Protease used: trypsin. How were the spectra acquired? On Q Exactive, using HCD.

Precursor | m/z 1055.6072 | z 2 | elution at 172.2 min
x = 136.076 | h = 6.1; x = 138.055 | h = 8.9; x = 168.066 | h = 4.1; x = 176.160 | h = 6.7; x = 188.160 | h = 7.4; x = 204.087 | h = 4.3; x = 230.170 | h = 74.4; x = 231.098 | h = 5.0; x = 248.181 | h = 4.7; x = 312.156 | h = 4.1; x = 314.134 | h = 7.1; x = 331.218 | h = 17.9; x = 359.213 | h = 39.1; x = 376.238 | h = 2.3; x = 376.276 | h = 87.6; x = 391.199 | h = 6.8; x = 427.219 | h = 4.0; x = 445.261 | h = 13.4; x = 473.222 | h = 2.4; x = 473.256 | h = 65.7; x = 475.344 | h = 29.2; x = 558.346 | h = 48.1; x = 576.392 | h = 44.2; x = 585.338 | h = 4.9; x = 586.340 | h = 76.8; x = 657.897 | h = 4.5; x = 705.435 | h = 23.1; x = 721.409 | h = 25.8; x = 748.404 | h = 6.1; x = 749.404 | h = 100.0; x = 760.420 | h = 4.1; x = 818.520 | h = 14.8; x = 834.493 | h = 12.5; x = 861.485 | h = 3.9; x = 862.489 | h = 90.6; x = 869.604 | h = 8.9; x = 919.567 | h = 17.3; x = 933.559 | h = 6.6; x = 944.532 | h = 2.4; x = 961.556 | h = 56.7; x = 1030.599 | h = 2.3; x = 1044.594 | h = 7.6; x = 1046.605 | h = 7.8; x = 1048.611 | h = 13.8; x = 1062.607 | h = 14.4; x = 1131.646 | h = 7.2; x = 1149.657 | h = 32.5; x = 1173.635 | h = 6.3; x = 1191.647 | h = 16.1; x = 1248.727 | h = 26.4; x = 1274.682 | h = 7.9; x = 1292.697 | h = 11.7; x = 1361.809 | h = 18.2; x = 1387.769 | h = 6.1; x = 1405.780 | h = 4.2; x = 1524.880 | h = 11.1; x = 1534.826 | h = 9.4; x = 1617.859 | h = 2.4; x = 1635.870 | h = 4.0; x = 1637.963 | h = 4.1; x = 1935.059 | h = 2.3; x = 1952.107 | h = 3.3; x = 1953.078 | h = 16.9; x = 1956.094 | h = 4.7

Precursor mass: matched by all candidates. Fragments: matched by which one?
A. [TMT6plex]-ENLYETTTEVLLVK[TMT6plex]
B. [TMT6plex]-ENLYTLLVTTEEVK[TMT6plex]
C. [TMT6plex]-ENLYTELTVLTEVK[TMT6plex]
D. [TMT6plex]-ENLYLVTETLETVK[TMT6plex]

Result: D, [TMT6plex]-ENLYLVTETLETVK[TMT6plex].

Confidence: 0.99
Fragment assignments: 136.076 (Y immonium); 230.170 (intact tag); 231.098 (TE internal); 331.218 (a_1); 359.213 (b_1); 376.276 (y_1); 391.199 (NLY internal); 445.261 (a_2); 473.222 (ETLE internal); 473.256 (b_2); 475.344 (y_2); 558.346 (a_3); 576.392 (y_3); 586.340 (b_3); 705.435 (y_4); 721.409 (a_4); 749.404 (b_4); 818.520 (y_5); 834.493 (a_5); 862.489 (b_5); 919.567 (y_6); 933.559 (a_6); 944.532 (b_6-17); 961.556 (b_6); 1030.599 (y_7-18); 1044.594 (b_7-18); 1046.605 (precursor-18^2); 1048.611 (y_7); 1062.607 (b_7); 1131.646 (y_8-18); 1149.657 (y_8); 1173.635 (b_8-18); 1191.647 (b_8); 1248.727 (y_9); 1274.682 (b_9-18); 1292.697 (b_9); 1361.809 (y_10); 1387.769 (b_10-18); 1405.780 (b_10); 1524.880 (y_11); 1534.826 (b_11); 1617.859 (b_12-18); 1635.870 (b_12); 1637.963 (y_12)